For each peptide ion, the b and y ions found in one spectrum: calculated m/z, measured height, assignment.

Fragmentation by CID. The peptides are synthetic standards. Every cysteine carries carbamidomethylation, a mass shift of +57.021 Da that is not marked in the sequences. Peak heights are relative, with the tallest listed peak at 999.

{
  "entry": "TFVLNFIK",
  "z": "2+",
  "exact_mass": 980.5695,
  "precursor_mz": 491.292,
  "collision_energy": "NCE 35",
  "mass": [147.113,249.123,260.197,261.158,317.700,348.192,367.234,407.265,440.768,461.276,521.308,575.319,634.392,722.387,733.461,835.471,880.529],
  "intensity": [8,380,10,1,1,118,17,16,20,30,90,6,284,8,999,20,11],
  "assignment": ["y1","b2","y2","y4²⁺","y5²⁺","b3","y6²⁺","y3","y7²⁺","b4","y4","b5","y5","b6","y6","b7","y7"]
}

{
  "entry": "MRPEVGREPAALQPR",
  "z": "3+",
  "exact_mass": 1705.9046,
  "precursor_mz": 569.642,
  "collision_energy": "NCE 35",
  "mass": [175.119,257.161,257.626,272.172,288.149,307.160,328.198,376.724,385.202,400.230,413.721,441.246,478.243,513.314,514.244,519.296,526.769,547.807,562.287,584.352,597.341,597.806,613.313,654.348,655.389,661.862,670.334,710.389,718.377,752.441,766.904,788.439,826.435,881.484,955.478,1037.585,1052.531,1094.607,1123.568,1193.675,1194.605,1307.689],
  "intensity": [14,4,4,53,151,3,4,24,14,51,149,18,190,51,137,14,28,85,15,77,293,293,32,79,54,42,34,999,248,331,35,32,9,84,4,1,1,1,1,1,1,1],
  "assignment": ["y1","y4²⁺","b4²⁺","y2","b2","b5²⁺","y6²⁺","y7²⁺","b3","y3","b7²⁺","y8²⁺","b8²⁺","y4","b4","y9²⁺","b9²⁺","y10²⁺","b10²⁺","y5","y11²⁺","b11²⁺","b5","b12²⁺","y6","y12²⁺","b6","y13²⁺","b13²⁺","y7","b14²⁺","y14²⁺","b7","y8","b8","y9","b9","y10","b10","y11","b11","b12"]
}

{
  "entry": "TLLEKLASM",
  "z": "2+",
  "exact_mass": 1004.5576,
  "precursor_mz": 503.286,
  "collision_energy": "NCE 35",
  "mass": [150.058,215.139,237.090,275.157,293.184,308.127,328.223,385.245,421.212,428.761,457.266,549.307,585.361,678.349,698.445,769.482,791.433,856.514,904.517],
  "intensity": [60,999,317,1,2,28,240,11,57,21,127,142,29,303,34,203,806,73,1],
  "assignment": ["y1","b2","y2","y5²⁺","b5²⁺","y3","b3","b7²⁺","y4","b8²⁺","b4","y5","b5","y6","b6","b7","y7","b8","y8"]
}

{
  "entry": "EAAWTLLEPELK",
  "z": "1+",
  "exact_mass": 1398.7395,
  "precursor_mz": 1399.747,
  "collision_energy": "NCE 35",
  "mass": [458.203,486.292,559.251,615.335,672.335,728.419,785.419,841.503,914.462,942.551,1011.515,1128.630,1140.557,1199.667,1253.641,1270.704],
  "intensity": [7,999,14,205,67,331,215,250,337,238,11,194,63,199,126,135],
  "assignment": ["b4","y4","b5","y5","b6","y6","b7","y7","b8","y8","b9","y9","b10","y10","b11","y11"]
}

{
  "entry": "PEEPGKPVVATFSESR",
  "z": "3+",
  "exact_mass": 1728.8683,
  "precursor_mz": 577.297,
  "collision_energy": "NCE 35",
  "mass": [175.119,196.100,227.103,262.151,313.151,356.145,368.187,391.194,417.721,453.198,467.256,478.226,502.774,510.219,546.788,553.298,625.294,626.832,638.314,639.346,670.348,687.872,726.342,735.367,752.394,797.379,816.915,834.436,896.447,933.504,995.516,1004.541,1092.568,1105.589,1220.663,1277.685],
  "intensity": [6,1,204,99,14,274,23,62,72,67,82,208,144,22,164,84,268,120,99,38,37,627,288,53,999,205,154,34,93,49,8,35,71,12,1,2],
  "assignment": ["y1","y3²⁺","b2","y2","y5²⁺","b3","b7²⁺","y3","b8²⁺","b4","b9²⁺","y4","b10²⁺","b5","y10²⁺","b11²⁺","y5","b12²⁺","b6","y12²⁺","b13²⁺","y13²⁺","y6","b7","y14²⁺","y7","y15²⁺","b8","y8","b9","y9","b10","y10","b11","y11","y12"]
}

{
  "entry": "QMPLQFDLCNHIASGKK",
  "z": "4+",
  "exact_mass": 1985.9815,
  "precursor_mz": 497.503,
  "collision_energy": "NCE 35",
  "mass": [147.113,201.799,210.134,247.485,260.106,275.208,285.500,302.195,332.229,338.843,357.159,370.724,376.538,414.880,419.261,427.746,463.903,470.243,490.298,506.589,507.761,544.284,564.303,576.635,598.302,603.382,614.299,620.315,621.817,692.810,695.351,740.441,745.370,749.352,759.380,784.871,854.484,856.898,860.397,864.448,973.481,1014.515],
  "intensity": [1,1,2,1,20,2,30,3,4,51,21,9,61,68,42,40,319,131,20,24,126,15,309,164,177,10,7,7,480,7,999,5,13,3,20,3,2,1,28,5,1,1],
  "assignment": ["y1","y6³⁺","y4²⁺","y7³⁺","b2","y2","y8³⁺","y6²⁺","y3","y9³⁺","b3","y7²⁺","y10³⁺","y11³⁺","y4","y8²⁺","y12³⁺","b4","y5","y13³⁺","y9²⁺","y14³⁺","y10²⁺","y15³⁺","b5","y6","b16³⁺","y16³⁺","y11²⁺","b11²⁺","y12²⁺","y7","b6","b12²⁺","y13²⁺","b13²⁺","y8","b15²⁺","b7","y15²⁺","b8","y9"]
}